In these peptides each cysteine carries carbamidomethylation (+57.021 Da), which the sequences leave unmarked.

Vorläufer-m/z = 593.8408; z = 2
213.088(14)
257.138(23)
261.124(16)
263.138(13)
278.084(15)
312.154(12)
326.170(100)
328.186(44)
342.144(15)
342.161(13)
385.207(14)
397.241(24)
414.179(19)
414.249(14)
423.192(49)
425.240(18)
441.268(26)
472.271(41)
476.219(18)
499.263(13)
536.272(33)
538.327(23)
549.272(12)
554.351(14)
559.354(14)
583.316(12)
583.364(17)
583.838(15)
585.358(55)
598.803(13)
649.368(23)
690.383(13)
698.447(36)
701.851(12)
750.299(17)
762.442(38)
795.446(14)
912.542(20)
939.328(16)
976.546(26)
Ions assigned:
| m/z | ion |
|---|---|
| 423.19 | y3 +M[Oxidation]EK |
| 536.27 | y4 +L |
| 649.37 | y5 +L |
| 762.44 | y6 +L |
| 976.55 | y8 +DV |
| 326.17 | b3 +[Delta:H(2)C(2)]-IAD |
| 425.24 | b4 +V |
| 538.33 | b5 +L |
| 585.36 | y5-CH4SO |
| 698.45 | y6-CH4SO |
| 912.54 | y8-CH4SO |
| 328.19 | internal DVL |
| 441.27 | internal DVLL |
Suggested sequence: [Delta:H(2)C(2)]-IADVLLLM[Oxidation]EK [probable]
Modified residues: an acetaldehyde adduct on the N-terminus and oxidation on M8; Precursor mass error: -0.7 ppm; Explained intensity: 53%; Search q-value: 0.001; Precursor neutral mass: 1185.667 Da; Order taken from the database: I1-A2, M8-K10

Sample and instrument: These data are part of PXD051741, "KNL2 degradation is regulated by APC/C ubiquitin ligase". Sample species: Arabidopsis thaliana. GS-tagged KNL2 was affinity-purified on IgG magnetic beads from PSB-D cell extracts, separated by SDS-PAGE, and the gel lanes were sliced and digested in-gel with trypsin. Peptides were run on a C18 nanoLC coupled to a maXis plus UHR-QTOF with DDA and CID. Recorded for this sample: extract: IgG bead affinity purification, in-gel tryptic digest. The protease used was trypsin. Measurements were performed with maXis as the instrument.